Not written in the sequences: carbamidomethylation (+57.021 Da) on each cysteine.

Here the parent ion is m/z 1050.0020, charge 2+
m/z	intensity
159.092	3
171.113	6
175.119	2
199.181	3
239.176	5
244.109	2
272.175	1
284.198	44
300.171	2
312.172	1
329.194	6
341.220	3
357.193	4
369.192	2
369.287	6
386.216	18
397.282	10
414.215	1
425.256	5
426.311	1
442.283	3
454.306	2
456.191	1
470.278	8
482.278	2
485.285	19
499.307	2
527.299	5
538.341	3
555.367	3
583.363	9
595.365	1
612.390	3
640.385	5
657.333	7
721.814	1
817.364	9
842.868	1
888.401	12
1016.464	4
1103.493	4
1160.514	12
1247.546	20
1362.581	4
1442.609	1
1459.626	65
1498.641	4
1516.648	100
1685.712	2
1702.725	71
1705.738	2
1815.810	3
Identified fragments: {"175.119": "y1 +R", "329.194": "y3 +PG", "386.216": "y4 +G", "485.285": "y5 +V", "657.333": "y7 +GD", "817.364": "y8 +C", "888.401": "y9 +A", "1016.464": "y10 +Q", "1103.493": "y11 +S", "1160.514": "y12 +G", "1247.546": "y13 +S", "1362.581": "y14 +D", "1459.626": "y15 +P", "1516.648": "y16 +G", "1702.725": "y17 +W", "1815.810": "y18 +I", "171.113": "b2 +GL", "284.198": "b3 +L", "397.282": "b4 +I", "583.363": "b5 +W", "640.385": "b6 +G", "369.192": "y4-NH3", "1442.609": "y15-NH3", "1498.641": "y16-H2O", "1685.712": "y17-NH3", "842.868": "y17-H2O^2+", "369.287": "a4", "555.367": "a5", "612.390": "a6", "244.109": "int(WG)", "272.175": "int(IW-CO)", "300.171": "int(IW)", "357.193": "int(IWG)", "456.191": "int(WGPD)", "470.278": "int(LIWG)", "159.092": "imm. W"}
Top candidate: GLLIWGPDSGSQACGDVGPGR
Certainty: confident, 99%
Molecular formula: C89H139N27O30S
Error: -0.4 ppm
Explained intensity: 92%
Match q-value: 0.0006
Precursor neutral mass: 2097.989 Da

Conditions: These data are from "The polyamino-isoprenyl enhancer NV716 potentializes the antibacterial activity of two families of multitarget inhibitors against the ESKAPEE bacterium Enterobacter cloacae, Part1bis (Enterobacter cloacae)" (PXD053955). The material is from Enterobacter cloacae. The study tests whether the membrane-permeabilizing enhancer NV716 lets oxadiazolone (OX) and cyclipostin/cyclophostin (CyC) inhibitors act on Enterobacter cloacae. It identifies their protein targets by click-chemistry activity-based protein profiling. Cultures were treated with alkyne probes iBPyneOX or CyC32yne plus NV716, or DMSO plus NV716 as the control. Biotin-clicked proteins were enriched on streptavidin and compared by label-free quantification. Sample details: strain: ATCC 23355; material: cell lysate; extract: streptavidin enrichment of click-labelled proteins. Digestion enzyme: trypsin. Instrument used: Q Exactive Plus. Multiply charged fragments may be listed at their singly charged m/z, since the data were charge-deconvoluted.